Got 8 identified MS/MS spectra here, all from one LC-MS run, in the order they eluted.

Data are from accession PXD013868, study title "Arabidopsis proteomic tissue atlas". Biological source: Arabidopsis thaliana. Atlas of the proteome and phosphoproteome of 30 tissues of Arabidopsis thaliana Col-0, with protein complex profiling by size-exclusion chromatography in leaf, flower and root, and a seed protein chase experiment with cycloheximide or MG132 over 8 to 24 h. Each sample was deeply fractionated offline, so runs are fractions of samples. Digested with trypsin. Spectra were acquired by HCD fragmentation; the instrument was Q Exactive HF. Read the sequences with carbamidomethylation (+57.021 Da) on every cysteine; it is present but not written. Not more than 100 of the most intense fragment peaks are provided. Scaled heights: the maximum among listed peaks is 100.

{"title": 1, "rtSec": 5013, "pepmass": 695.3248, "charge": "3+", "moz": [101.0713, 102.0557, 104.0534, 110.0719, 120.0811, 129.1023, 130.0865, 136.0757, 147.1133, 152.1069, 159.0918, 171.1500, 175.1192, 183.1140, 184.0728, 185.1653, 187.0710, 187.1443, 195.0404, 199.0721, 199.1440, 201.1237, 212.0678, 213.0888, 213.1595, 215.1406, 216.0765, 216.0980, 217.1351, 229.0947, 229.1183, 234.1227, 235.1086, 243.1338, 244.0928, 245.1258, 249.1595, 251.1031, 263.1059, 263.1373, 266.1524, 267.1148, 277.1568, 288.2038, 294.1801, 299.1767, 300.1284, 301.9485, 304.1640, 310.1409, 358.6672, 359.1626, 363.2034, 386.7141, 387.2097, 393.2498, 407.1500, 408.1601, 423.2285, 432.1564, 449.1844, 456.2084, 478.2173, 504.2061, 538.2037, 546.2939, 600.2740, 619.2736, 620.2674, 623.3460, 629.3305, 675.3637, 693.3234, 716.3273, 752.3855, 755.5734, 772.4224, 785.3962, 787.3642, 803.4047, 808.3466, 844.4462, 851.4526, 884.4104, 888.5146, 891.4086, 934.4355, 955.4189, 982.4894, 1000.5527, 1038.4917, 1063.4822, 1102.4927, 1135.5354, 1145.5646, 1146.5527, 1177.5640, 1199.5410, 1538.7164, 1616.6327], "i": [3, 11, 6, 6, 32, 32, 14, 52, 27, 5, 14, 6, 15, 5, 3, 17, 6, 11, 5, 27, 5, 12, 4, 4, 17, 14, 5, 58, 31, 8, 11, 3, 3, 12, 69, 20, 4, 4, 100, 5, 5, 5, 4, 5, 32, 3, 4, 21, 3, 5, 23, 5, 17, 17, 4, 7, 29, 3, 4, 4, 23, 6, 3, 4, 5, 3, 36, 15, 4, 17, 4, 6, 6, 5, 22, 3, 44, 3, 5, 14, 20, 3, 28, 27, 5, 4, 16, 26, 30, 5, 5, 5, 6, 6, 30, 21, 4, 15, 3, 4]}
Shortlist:
* DYKDPPPAPFFDM[Oxidation]EELR at M+1 (99%)
Mods: oxidation on M13 | Calculated monoisotopic mass: 2081.9404 Da | Cleavages seen: 10 of 16
Matched peaks:
m/z 175.1192: y1
m/z 288.2038: y2
m/z 546.2939: y4
m/z 693.3234: y5
m/z 808.3466: y6
m/z 955.4189: y7
m/z 478.2173: y7^2
m/z 1102.4927: y8
m/z 1199.5410: y9
m/z 600.2740: y9^2
m/z 619.2736: b5
m/z 310.1409: b5^2
m/z 716.3273: b6
m/z 358.6672: b6^2
m/z 884.4104: b8
m/z 629.3305: y5-CH4SO
m/z 1038.4917: y8-CH4SO
m/z 504.2061: b4-H2O
m/z 251.1031: a2
m/z 266.1524: int. PPA
m/z 363.2034: int. PPPA
m/z 102.0557: immonium E
m/z 104.0534: immonium M
m/z 120.0811: immonium F
m/z 136.0757: immonium Y

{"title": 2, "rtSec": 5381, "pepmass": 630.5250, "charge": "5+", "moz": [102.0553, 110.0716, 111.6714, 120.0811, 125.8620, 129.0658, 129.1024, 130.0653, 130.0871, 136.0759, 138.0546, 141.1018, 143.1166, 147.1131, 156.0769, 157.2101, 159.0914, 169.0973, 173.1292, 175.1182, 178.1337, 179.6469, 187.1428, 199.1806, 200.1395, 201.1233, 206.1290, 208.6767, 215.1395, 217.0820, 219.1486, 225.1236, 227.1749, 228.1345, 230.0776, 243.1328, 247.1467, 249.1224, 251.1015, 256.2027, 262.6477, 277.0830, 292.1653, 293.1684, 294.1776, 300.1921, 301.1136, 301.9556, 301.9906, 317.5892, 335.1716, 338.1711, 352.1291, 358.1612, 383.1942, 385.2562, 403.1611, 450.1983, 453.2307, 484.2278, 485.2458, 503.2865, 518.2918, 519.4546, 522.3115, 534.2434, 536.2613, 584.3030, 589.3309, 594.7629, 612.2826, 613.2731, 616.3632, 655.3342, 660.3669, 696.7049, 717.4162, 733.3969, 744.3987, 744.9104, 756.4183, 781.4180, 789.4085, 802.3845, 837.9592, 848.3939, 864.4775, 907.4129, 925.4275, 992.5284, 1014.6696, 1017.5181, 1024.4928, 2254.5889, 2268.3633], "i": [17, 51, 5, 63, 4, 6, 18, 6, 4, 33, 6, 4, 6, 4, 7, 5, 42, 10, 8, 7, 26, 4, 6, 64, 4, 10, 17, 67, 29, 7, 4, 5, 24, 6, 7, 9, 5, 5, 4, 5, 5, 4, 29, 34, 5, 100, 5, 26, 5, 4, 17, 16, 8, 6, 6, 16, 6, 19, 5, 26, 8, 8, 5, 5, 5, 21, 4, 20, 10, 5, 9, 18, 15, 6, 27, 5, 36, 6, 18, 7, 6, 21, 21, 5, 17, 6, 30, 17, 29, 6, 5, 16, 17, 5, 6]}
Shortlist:
* LIENNAM[Oxidation]EQADNLLLAHSHFLAYHPLR at M+2 (85%)
Mods: oxidation on M7 | Calculated monoisotopic mass: 3145.5767 Da | Cleavages seen: 11 of 26
Matched peaks:
m/z 175.1182: y1
m/z 385.2562: y3
m/z 522.3115: y4
m/z 756.4183: y6
m/z 781.4180: y13^2
m/z 837.9592: y14^2
m/z 696.7049: y18^3
m/z 227.1749: b2
m/z 584.3030: b5
m/z 655.3342: b6
m/z 802.3845: b7
m/z 453.2307: b4-NH3
m/z 199.1806: a2
m/z 301.1136: int. ADN
m/z 485.2458: int. SHFL
m/z 102.0553: immonium E
m/z 110.0716: immonium H
m/z 120.0811: immonium F
m/z 136.0759: immonium Y

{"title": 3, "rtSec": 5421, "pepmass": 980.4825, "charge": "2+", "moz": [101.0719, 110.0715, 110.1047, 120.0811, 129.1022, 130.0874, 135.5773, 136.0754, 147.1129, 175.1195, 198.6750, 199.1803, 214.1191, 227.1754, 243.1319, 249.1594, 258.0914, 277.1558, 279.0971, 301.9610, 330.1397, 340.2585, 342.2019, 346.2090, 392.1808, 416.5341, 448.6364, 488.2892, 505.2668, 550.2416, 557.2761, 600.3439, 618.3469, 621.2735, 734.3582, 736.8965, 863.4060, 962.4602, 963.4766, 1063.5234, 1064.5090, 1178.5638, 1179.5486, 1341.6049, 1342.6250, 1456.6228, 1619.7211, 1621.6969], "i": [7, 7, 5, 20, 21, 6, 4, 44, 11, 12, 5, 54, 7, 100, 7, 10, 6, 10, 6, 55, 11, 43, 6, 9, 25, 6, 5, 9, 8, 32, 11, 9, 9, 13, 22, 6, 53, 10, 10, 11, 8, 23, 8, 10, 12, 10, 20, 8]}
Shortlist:
* LLLYDYDTVELANM[Oxidation]NR at M+1 (99%)
Mods: oxidation on M14 | Calculated monoisotopic mass: 1957.9455 Da | Cleavages seen: 12 of 15
Matched peaks:
m/z 175.1195: y1
m/z 550.2416: y4
m/z 621.2735: y5
m/z 734.3582: y6
m/z 863.4060: y7
m/z 962.4602: y8
m/z 1063.5234: y9
m/z 1178.5638: y10
m/z 1341.6049: y11
m/z 1456.6228: y12
m/z 1619.7211: y13
m/z 227.1754: b2
m/z 340.2585: b3
m/z 618.3469: b5
m/z 557.2761: y5-CH4SO
m/z 600.3439: b5-H2O
m/z 199.1803: a2
m/z 243.1319: int. EL
m/z 249.1594: int. LY-CO
m/z 277.1558: int. LY
m/z 279.0971: int. YD
m/z 342.2019: int. VEL
m/z 392.1808: int. LYD
m/z 505.2668: int. LLYD
m/z 136.0754: immonium Y

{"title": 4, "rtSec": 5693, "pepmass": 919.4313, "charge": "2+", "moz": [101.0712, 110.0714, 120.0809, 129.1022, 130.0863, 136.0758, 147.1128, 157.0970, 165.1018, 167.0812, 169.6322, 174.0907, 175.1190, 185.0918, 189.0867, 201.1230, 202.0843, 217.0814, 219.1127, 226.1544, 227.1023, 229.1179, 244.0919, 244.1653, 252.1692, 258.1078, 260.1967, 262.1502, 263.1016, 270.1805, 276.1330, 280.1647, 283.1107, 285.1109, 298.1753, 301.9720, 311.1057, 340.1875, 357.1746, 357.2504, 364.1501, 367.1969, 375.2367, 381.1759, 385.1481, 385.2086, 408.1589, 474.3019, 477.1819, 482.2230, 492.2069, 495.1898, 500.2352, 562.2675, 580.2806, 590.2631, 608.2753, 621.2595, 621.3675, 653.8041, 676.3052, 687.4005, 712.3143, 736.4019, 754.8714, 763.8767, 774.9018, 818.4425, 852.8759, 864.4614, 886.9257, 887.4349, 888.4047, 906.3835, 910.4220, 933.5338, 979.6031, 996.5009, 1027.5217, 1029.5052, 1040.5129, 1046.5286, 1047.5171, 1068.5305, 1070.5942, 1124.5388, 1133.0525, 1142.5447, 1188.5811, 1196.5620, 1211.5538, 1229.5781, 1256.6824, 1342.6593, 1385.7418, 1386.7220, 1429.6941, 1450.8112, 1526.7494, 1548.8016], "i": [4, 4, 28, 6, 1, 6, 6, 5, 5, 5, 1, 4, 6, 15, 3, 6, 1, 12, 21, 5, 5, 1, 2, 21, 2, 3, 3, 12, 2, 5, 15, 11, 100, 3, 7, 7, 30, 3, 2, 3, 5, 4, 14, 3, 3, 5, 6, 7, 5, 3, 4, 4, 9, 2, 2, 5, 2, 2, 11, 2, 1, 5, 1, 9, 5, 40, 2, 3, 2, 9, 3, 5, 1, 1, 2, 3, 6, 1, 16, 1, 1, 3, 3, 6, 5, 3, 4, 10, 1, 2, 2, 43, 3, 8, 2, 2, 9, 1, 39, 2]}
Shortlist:
* M[Oxidation]YPSISDYQDFVLSR at M+1 (99%)
Mods: oxidation on M1 | Calculated monoisotopic mass: 1835.8400 Da | Cleavages seen: 13 of 14
Matched peaks:
m/z 175.1190: y1
m/z 262.1502: y2
m/z 375.2367: y3
m/z 474.3019: y4
m/z 621.3675: y5
m/z 736.4019: y6
m/z 864.4614: y7
m/z 1027.5217: y8
m/z 1142.5447: y9
m/z 1229.5781: y10
m/z 1342.6593: y11
m/z 1429.6941: y12
m/z 1526.7494: y13
m/z 763.8767: y13^2
m/z 311.1057: b2
m/z 408.1589: b3
m/z 495.1898: b4
m/z 608.2753: b5
m/z 1124.5388: y9-H2O
m/z 754.8714: y13-H2O^2
m/z 477.1819: b4-H2O
m/z 590.2631: b5-H2O
m/z 283.1107: a2
m/z 580.2806: a5
m/z 886.9257: precursor-CH4SO^2
m/z 910.4220: precursor-NH3^2
m/z 157.0970: int. PS-CO
m/z 167.0812: int. PS-H2O
m/z 185.0918: int. PS
m/z 201.1230: int. SI
m/z 244.0919: int. QD
m/z 263.1016: int. DF
m/z 280.1647: int. PSI-H2O
m/z 298.1753: int. PSI
m/z 385.2086: int. PSIS
m/z 500.2352: int. PSISD
m/z 101.0712: immonium Q
m/z 120.0809: immonium F
m/z 136.0758: immonium Y
m/z 887.4349: precursor-CH4SO^2 isotope

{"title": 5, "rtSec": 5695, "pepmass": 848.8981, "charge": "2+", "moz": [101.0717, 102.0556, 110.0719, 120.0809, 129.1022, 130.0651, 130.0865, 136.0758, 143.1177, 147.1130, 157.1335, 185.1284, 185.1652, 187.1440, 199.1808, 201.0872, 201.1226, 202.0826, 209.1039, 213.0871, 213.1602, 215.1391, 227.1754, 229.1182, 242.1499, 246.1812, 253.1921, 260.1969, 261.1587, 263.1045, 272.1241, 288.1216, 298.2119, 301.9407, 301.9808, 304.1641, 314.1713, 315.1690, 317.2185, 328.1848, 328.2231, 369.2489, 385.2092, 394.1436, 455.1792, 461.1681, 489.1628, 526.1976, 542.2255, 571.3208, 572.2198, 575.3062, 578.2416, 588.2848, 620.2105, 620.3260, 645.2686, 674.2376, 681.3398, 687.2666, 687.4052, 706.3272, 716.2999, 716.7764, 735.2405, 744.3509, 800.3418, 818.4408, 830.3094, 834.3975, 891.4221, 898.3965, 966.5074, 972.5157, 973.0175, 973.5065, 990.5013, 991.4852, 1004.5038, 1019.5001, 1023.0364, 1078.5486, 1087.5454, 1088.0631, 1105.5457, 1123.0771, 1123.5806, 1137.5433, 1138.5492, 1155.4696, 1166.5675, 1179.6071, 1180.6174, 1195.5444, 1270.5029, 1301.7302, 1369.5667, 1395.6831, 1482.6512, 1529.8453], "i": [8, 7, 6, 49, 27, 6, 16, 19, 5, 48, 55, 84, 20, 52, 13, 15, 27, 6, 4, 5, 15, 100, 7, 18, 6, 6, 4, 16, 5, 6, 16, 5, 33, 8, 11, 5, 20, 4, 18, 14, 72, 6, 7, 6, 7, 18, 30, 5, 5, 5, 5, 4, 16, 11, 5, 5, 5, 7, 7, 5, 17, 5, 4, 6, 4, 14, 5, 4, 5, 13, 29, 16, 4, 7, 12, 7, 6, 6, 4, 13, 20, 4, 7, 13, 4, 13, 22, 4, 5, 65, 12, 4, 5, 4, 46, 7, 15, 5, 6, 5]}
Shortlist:
* SGGLDEFVGQMDAIEK at M+1 (85%)
Mods: none | Calculated monoisotopic mass: 1694.7822 Da | Cleavages seen: 8 of 15
Matched peaks:
m/z 147.1130: y1
m/z 575.3062: y5
m/z 834.3975: y7
m/z 891.4221: y8
m/z 990.5013: y9
m/z 1137.5433: y10
m/z 202.0826: b3
m/z 315.1690: b4
m/z 129.1022: y1-H2O
m/z 130.0865: y1-NH3
m/z 101.0717: immonium Q
m/z 102.0556: immonium E
m/z 120.0809: immonium F
m/z 1138.5492: y10 isotope

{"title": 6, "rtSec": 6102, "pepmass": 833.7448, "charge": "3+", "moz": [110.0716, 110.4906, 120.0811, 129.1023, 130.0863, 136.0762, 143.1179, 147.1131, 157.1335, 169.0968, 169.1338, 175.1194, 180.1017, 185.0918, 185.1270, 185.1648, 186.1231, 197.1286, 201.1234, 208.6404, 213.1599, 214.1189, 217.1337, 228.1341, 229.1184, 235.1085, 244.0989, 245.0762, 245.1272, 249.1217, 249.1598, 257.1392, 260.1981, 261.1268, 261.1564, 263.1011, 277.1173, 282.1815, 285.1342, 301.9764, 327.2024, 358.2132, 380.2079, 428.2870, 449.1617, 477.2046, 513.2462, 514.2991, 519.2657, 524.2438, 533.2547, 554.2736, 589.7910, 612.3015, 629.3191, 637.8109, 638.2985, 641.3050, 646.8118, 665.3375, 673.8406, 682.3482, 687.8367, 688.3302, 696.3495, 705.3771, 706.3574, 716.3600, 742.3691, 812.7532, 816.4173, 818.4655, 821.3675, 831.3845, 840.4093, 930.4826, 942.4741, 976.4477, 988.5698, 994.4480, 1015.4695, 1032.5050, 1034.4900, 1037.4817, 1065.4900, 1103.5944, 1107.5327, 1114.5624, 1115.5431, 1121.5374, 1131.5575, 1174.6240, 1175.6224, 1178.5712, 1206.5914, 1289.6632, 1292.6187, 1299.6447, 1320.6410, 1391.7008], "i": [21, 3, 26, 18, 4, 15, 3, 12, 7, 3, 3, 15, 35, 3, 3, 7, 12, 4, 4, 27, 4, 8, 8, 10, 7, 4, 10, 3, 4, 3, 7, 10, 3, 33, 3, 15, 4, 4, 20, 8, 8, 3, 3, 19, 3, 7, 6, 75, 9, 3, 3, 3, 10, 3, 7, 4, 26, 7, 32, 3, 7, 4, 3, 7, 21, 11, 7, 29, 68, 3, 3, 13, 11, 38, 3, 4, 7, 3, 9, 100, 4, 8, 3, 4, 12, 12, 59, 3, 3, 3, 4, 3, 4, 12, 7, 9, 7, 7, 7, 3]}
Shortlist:
* LM[Oxidation]SETKDPFLNVIYDSDPLER at M+1 (99%)
Mods: oxidation on M2 | Calculated monoisotopic mass: 2497.2047 Da | Cleavages seen: 13 of 20
Matched peaks:
m/z 175.1194: y1
m/z 514.2991: y4
m/z 629.3191: y5
m/z 716.3600: y6
m/z 831.3845: y7
m/z 994.4480: y8
m/z 1107.5327: y9
m/z 554.2736: y9^2
m/z 1206.5914: y10
m/z 1320.6410: y11
m/z 261.1268: b2
m/z 477.2046: b4
m/z 821.3675: b7
m/z 1065.4900: b9
m/z 533.2547: b9^2
m/z 1178.5712: b10
m/z 589.7910: b10^2
m/z 1292.6187: b11
m/z 646.8118: b11^2
m/z 1391.7008: b12
m/z 696.3495: b12^2
m/z 612.3015: y5-NH3
m/z 976.4477: y8-H2O
m/z 197.1286: b2-CH4SO
m/z 688.3302: b6-H2O
m/z 524.2438: b9-H2O^2
m/z 637.8109: b11-H2O^2
m/z 638.2985: b11-NH3^2
m/z 687.8367: b12-NH3^2
m/z 185.1648: int. VI-CO
m/z 186.1231: int. NV-CO
m/z 213.1599: int. VI
m/z 214.1189: int. NV
m/z 217.1337: int. PF-CO
m/z 228.1341: int. LN
m/z 245.1272: int. PF
m/z 327.2024: int. LNV
m/z 358.2132: int. PFL
m/z 120.0811: immonium F
m/z 136.0762: immonium Y

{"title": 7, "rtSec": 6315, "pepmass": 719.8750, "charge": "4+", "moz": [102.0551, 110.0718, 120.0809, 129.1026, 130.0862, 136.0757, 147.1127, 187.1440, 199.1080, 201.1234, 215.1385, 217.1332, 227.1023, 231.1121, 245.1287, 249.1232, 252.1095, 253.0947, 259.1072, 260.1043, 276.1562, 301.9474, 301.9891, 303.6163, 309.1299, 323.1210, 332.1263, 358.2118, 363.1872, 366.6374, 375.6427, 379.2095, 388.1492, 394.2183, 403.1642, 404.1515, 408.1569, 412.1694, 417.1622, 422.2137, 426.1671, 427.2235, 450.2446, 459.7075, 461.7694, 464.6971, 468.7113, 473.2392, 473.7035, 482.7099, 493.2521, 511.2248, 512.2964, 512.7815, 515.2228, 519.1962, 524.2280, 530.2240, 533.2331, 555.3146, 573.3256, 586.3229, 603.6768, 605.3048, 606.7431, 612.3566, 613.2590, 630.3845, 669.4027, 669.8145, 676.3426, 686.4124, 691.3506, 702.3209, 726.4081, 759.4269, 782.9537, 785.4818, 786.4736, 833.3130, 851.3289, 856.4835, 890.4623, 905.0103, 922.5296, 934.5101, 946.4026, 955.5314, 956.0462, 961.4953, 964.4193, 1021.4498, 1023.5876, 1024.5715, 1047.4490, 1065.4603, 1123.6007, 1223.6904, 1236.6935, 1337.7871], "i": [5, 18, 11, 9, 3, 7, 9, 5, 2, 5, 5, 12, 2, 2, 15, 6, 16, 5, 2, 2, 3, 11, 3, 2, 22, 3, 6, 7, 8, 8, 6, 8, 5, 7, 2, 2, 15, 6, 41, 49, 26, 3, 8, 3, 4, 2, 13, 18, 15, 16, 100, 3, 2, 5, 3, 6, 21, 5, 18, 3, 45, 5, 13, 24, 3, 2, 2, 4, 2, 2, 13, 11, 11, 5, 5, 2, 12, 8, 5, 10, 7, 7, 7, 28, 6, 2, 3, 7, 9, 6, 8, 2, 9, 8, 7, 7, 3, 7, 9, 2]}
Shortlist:
* HDEHSGSTLTPFLDISITHVIPLSEK at M+3 (99%)
Mods: none | Calculated monoisotopic mass: 2872.4607 Da | Cleavages seen: 20 of 25
Matched peaks:
m/z 147.1127: y1
m/z 276.1562: y2
m/z 363.1872: y3
m/z 573.3256: y5
m/z 686.4124: y6
m/z 785.4818: y7
m/z 922.5296: y8
m/z 461.7694: y8^2
m/z 1023.5876: y9
m/z 512.2964: y9^2
m/z 1223.6904: y11
m/z 612.3566: y11^2
m/z 726.4081: y13^2
m/z 782.9537: y14^2
m/z 856.4835: y15^2
m/z 905.0103: y16^2
m/z 603.6768: y16^3
m/z 955.5314: y17^2
m/z 253.0947: b2
m/z 519.1962: b4
m/z 260.1043: b4^2
m/z 303.6163: b5^2
m/z 332.1263: b6^2
m/z 375.6427: b7^2
m/z 851.3289: b8
m/z 426.1671: b8^2
m/z 964.4193: b9
m/z 482.7099: b9^2
m/z 1065.4603: b10
m/z 533.2331: b10^2
m/z 129.1026: y1-H2O
m/z 130.0862: y1-NH3
m/z 555.3146: y5-H2O
m/z 323.1210: b6-H2O^2
m/z 366.6374: b7-H2O^2
m/z 833.3130: b8-H2O
m/z 417.1622: b8-H2O^2
m/z 946.4026: b9-H2O
m/z 473.7035: b9-H2O^2
m/z 1047.4490: b10-H2O
m/z 524.2280: b10-H2O^2
m/z 187.1440: int. TL-CO
m/z 199.1080: int. TP
m/z 201.1234: int. IS
m/z 215.1385: int. TL
m/z 217.1332: int. PF-CO
m/z 245.1287: int. PF
m/z 358.2118: int. PFL
m/z 473.2392: int. PFLD
m/z 586.3229: int. PFLDI
m/z 102.0551: immonium E
m/z 110.0718: immonium H
m/z 120.0809: immonium F

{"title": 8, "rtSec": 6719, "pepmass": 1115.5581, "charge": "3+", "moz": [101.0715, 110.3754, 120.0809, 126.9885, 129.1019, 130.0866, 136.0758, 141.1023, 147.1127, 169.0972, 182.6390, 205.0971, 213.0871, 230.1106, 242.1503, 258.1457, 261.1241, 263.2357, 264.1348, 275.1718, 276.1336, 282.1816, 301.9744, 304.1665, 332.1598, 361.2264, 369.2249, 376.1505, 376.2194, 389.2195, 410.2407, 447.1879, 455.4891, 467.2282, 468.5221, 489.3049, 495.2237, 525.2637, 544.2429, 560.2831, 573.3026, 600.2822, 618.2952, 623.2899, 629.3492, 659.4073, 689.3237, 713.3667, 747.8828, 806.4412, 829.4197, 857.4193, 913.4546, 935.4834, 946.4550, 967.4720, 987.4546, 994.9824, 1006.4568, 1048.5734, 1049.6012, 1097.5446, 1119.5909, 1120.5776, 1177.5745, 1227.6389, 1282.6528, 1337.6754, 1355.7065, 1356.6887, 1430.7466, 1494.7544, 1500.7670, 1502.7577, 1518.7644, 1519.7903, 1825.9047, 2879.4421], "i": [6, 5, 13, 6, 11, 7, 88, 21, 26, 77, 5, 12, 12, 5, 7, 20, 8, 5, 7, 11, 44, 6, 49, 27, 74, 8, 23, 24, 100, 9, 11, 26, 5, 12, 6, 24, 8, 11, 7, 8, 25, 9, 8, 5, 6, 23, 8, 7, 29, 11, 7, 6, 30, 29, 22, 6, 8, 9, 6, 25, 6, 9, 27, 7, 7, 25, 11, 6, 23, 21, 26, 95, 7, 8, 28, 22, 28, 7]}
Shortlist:
* GFAIGNGLTDPALQYPAYPDYALEM[Oxidation]GLITQK at M+1 (99%)
Mods: oxidation on M25 | Calculated monoisotopic mass: 3342.6482 Da | Cleavages seen: 20 of 30
Matched peaks:
m/z 147.1127: y1
m/z 275.1718: y2
m/z 376.2194: y3
m/z 489.3049: y4
m/z 659.4073: y6
m/z 806.4412: y7
m/z 935.4834: y8
m/z 1048.5734: y9
m/z 1119.5909: y10
m/z 1282.6528: y11
m/z 1494.7544: y13
m/z 747.8828: y13^2
m/z 829.4197: y14^2
m/z 1825.9047: y16
m/z 913.4546: y16^2
m/z 994.9824: y17^2
m/z 205.0971: b2
m/z 276.1336: b3
m/z 389.2195: b4
m/z 560.2831: b6
m/z 946.4550: b10
m/z 1227.6389: b13
m/z 1355.7065: b14
m/z 1518.7644: b15
m/z 129.1019: y1-H2O
m/z 130.0866: y1-NH3
m/z 258.1457: y2-NH3
m/z 1430.7466: y13-CH4SO
m/z 600.2822: b7-NH3
m/z 713.3667: b8-NH3
m/z 1097.5446: b12-NH3
m/z 1337.6754: b14-H2O
m/z 1500.7670: b15-H2O
m/z 361.2264: a4
m/z 141.1023: int. PA-CO
m/z 169.0972: int. PA
m/z 213.0871: int. DP
m/z 242.1503: int. LQ
m/z 261.1241: int. YP
m/z 282.1816: int. PAL
m/z 332.1598: int. YPA
m/z 376.1505: int. YPD
m/z 410.2407: int. PALQ
m/z 447.1879: int. AYPD
m/z 495.2237: int. YPAY
m/z 544.2429: int. PAYPD
m/z 573.3026: int. PALQY
m/z 101.0715: immonium Q
m/z 120.0809: immonium F
m/z 136.0758: immonium Y